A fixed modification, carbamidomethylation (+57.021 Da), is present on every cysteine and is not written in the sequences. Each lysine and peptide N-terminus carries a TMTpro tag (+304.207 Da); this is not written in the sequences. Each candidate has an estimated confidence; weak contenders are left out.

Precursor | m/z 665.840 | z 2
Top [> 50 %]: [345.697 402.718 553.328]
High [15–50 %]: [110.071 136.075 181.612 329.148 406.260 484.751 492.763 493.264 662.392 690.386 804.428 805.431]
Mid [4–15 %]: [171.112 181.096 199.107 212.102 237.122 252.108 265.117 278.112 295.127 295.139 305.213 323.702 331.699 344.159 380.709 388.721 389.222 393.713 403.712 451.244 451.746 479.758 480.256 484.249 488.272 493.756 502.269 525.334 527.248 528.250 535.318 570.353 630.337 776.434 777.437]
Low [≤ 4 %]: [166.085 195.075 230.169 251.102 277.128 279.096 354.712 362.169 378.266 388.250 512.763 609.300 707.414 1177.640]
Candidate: TFHNPTYF, probability 99%
Modifications: only the fixed ones | Calculated mass: 1329.6678 Da | Matched intensity: 59% | Backbone bonds with an ion: 7 of 7 | Protein's organism: Homo sapiens | Precursor neutral mass: 1329.665 Da
Interpreted peaks: 110.071 immonium H, 136.075 immonium Y, 166.085 y1, 171.112 int PT-CO, 181.096 int PT-H2O, 199.107 int PT, 212.102 int NP, 237.122 int TY-CO, 252.108 int HN, 265.117 int TY, 305.213 tag ion, 329.148 y2, 344.159 int PTY-H2O, 362.169 int PTY, 378.266 a1, 393.713 b4-H2O++, 402.718 b4++, 406.260 b1, 451.244 b5++, 492.763 b6-H2O++, 525.334 a2, 527.248 y4, 535.318 b2-H2O, 553.328 b2, 662.392 a3, 690.386 b3, 776.434 a4, 804.428 b4

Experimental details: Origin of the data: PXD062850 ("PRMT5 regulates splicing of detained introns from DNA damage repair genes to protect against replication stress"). Sample origin: Homo sapiens. The sample: material: Merkel cell carcinoma cells. Cleavage enzyme: trypsin. Peptides were fragmented with HCD and the spectra were recorded on Orbitrap Eclipse.